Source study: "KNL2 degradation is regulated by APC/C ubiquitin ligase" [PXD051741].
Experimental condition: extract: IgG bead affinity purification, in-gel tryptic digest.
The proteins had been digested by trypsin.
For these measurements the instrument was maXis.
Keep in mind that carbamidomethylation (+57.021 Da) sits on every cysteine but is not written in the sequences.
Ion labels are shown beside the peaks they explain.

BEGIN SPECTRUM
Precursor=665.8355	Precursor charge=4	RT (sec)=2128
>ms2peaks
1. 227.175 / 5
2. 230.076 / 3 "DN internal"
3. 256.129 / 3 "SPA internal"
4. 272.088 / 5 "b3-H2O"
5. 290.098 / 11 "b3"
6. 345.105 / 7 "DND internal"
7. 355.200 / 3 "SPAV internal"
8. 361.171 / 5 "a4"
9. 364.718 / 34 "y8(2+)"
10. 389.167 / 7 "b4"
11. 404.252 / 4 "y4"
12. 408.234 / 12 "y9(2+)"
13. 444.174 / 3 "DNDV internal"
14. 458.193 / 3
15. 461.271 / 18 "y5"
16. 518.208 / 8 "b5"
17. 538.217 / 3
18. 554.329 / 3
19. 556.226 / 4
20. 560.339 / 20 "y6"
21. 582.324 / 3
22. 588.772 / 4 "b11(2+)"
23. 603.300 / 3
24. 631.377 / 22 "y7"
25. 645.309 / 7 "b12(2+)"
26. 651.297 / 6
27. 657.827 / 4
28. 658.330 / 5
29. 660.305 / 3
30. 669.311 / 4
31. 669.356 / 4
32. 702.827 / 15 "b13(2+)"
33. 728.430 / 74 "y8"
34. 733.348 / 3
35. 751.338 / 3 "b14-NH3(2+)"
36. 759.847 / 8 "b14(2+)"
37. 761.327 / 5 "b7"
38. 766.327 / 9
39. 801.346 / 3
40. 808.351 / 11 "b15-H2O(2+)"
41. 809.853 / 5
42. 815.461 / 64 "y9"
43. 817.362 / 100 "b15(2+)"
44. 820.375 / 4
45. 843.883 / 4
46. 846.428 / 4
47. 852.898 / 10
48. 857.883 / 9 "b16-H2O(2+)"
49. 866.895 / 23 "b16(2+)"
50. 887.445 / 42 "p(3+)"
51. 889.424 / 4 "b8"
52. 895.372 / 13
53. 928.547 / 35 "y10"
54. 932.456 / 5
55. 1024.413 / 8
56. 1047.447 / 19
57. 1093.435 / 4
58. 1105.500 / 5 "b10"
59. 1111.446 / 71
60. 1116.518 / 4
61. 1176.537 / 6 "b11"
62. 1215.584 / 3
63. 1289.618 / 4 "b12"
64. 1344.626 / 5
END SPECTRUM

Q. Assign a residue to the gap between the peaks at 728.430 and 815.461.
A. The match is serine (S): gap 87.031, residue mass 87.032.

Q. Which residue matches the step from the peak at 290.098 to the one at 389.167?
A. That is a gap of 99.069, so it matches valine (V) (residue mass 99.068).

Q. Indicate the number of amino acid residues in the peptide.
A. 26 residues long.

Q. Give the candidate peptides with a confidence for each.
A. SSDVEKDKSEAIDNDVISPAVGSGIK (very strong)

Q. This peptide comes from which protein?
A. Kinetochore-associated protein KNL-2 homolog (KNL2, F4KCE9), residues 267 to 292; it is shared, with other genes numbering 3.

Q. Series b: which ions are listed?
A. b3, b4, b5, b7, b8, b10, b11, b12, b13, b14, b15 and b16.

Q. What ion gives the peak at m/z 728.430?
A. The ion y8 accounts for m/z 728.430: the last 8 residues (PAVGSGIK), charge 1+.

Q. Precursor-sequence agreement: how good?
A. With a calculated m/z of 665.8370, the error comes to -2.2 ppm.